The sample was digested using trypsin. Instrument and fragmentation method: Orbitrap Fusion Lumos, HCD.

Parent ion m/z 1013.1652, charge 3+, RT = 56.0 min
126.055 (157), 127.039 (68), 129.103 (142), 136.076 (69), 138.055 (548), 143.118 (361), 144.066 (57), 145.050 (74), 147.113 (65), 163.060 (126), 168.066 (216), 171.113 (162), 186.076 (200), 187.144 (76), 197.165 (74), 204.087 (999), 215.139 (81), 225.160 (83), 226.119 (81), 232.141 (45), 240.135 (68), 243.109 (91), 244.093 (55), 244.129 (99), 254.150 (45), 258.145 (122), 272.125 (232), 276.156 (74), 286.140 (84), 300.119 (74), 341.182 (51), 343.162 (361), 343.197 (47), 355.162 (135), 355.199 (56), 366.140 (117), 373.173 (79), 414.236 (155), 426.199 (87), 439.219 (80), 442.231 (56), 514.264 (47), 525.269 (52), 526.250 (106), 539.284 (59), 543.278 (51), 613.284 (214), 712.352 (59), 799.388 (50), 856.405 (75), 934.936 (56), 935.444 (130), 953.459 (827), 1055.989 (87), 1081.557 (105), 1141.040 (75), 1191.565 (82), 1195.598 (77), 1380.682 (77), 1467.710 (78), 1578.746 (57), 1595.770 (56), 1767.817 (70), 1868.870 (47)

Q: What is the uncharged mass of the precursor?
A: 3036.474 Da; that is (m/z − 1.00728) times 3.

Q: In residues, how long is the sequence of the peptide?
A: 30 residues in total.

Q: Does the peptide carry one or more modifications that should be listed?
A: No modifications to list.

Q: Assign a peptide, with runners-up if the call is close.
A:
1. AVDGVTLTGINQTGDQSGQNKPGSVSSYEK (99%)

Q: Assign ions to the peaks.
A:
953.459	y9+
143.118	a2+
343.162	b4+
272.125	VDG internal
613.284	y5+
171.113	b2+
414.236	a5+
129.103	y1-H2O+
935.444	y9-H2O+
258.145	a3+
526.250	y4+
1081.557	y10+
244.129	GSV internal
243.109	NQ internal
1055.989	y20++
286.140	b3+
1191.565	y23++
215.139	TL internal
226.119	GSV-H2O internal
439.219	y3+
373.173	DGVT internal
1467.710	y14+
1195.598	y11+
1380.682	y13+
187.144	TL-CO internal
1141.040	y22++
856.405	y8+
276.156	y2+
1767.817	y17+
136.076	imm(Y)
147.113	y1+
712.352	y6+
1578.746	y15-NH3+
1595.770	y15+
934.936	y18++
442.231	b5+
244.093	DQ internal
525.269	b6-H2O+
543.278	b6+
341.182	PGSV internal
799.388	y7+
1868.870	y18+

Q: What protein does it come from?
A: Protein kinase C and casein kinase substrate in neurons 2 (Pacsin2, A0A2R8W6S4, Mus musculus), residues 147 to 176.

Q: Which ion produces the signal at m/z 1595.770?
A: m/z 1595.770 is due to y15+, that is, the last 15 residues (QSGQNKPGSVSSYEK), charge 1+.

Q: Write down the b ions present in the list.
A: b2, b3, b4, b5 and b6.